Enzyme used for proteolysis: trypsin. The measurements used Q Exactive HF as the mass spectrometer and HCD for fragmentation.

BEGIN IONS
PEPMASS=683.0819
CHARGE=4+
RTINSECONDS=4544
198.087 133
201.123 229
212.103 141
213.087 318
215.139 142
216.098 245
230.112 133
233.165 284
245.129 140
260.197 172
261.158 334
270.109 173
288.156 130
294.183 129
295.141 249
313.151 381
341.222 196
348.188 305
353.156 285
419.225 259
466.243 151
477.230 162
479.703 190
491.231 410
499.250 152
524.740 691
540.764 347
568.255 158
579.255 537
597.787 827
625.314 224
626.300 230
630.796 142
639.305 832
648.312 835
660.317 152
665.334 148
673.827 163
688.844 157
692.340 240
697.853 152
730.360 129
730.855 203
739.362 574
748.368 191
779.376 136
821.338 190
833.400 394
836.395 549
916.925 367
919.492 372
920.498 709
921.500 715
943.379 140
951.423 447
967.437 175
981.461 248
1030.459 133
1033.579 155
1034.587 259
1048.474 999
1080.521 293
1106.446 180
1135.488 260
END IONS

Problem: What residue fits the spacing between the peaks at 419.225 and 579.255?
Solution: The spacing of 160.030 matches cysteine (C) with carbamidomethylation, whose residue mass is 160.031.

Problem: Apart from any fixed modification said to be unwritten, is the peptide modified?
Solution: Yes, the peptide is modified: carbamidomethylation on C22.

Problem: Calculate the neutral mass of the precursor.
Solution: 2728.298 Da [(m/z − 1.00728) × 4].

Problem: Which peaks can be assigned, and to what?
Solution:
261.16	y3
348.19	y4
419.23	y5
579.26	y6
692.34	y7
779.38	y8
836.40	y9
951.42	y10
1048.47	y11
524.74	y11 2+
568.26	y12 2+
216.10	b2
353.16	b3
466.24	b4
660.32	b6
981.46	b9
491.23	b9 2+
1080.52	b10
540.76	b10 2+
597.79	b11 2+
648.31	b12 2+
697.85	b13 2+
748.37	b14 2+
499.25	b14 3+
1030.46	y11-H2O
198.09	b2-H2O
639.31	b12-H2O 2+
688.84	b13-H2O 2+
739.36	b14-H2O 2+
201.12	int. TV
213.09	int. PD
270.11	int. PDG
288.16	int. TVS

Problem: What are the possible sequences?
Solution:
1. TNHIGHTGYVNTVTVSPDGSLC(cam)ASGGK	firm, 99%

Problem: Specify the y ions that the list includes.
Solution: y3, y4, y5, y6, y7, y8, y9, y10, y11 and y12.

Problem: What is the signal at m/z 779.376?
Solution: Ion y8 is the peak at m/z 779.376: the last 8 residues (SLCASGGK), charge 1+.